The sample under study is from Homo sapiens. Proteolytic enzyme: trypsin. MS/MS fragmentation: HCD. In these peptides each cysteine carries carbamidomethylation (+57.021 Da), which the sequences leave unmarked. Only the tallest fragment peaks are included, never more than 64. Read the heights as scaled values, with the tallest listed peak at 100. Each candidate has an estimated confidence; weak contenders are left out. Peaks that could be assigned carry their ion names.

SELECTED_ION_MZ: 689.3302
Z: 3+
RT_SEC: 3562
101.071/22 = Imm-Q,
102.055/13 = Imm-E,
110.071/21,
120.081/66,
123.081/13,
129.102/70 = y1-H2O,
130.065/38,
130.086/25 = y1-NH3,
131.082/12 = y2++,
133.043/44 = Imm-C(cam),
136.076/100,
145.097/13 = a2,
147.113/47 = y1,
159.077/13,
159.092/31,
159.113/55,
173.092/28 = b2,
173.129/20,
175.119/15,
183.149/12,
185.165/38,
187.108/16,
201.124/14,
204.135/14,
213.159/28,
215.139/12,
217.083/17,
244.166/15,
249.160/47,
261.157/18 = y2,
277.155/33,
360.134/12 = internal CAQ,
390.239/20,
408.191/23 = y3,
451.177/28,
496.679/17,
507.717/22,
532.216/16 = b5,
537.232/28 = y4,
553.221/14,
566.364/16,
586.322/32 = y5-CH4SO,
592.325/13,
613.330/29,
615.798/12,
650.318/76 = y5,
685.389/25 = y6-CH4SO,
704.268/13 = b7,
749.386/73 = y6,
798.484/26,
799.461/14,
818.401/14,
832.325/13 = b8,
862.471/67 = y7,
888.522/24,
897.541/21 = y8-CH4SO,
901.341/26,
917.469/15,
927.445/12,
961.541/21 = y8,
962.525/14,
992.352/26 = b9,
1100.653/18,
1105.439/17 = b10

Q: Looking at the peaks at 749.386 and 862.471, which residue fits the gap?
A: The separation is 113.085, consistent with leucine or isoleucine (L/I) at residue mass 113.084.

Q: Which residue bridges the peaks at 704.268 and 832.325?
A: The spacing comes out at 128.057. That corresponds to glutamine (Q), residue mass 128.059.

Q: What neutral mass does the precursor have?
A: 2064.969 Da, obtained as 3 × (m/z − 1.00728).

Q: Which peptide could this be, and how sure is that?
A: TACAQGDQCLVLVLEM(+15.99)NK
Probability correct: 0.99
Close rivals: none in contention